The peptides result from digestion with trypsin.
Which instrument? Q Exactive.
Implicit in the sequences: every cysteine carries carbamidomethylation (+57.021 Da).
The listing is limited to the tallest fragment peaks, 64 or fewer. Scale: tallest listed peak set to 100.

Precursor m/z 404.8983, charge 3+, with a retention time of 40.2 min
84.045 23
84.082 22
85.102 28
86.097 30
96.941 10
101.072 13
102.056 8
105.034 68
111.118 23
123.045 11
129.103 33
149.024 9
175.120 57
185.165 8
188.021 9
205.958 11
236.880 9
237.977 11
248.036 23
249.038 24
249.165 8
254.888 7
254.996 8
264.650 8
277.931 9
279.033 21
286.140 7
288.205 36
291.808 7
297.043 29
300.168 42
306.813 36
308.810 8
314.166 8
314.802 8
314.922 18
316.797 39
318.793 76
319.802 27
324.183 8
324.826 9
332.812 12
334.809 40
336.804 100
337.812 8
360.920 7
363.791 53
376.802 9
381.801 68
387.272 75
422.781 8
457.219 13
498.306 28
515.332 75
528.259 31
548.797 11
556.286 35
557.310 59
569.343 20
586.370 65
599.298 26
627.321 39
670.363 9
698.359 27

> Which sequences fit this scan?
VGRNEAAQVIR [99%]

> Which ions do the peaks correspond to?
84.045 is immonium E-18; 86.097 is immonium L/I; 101.072 is immonium Q; 102.056 is immonium E; 129.103 is a2; 175.120 is y1; 288.205 is y2; 314.166 is b6^2; 387.272 is y3; 457.219 is internal GRNE; 498.306 is y4-17; 515.332 is y4; 548.797 is y10-17^2; 556.286 is b5; 557.310 is y10^2; 569.343 is y5-17; 586.370 is y5; 627.321 is b6; 670.363 is a7; 698.359 is b7

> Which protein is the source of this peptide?
Elongation initiation factor 2 alpha subunit, putative (Tc00.1047053508153.730, Q4E620, Trypanosoma cruzi), residues 183 to 193 (shared; other genes: 1).

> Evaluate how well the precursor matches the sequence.
The calculated m/z equals 404.8984; accordingly, the error equals -0.3 ppm.

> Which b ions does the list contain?
b5, b6 and b7.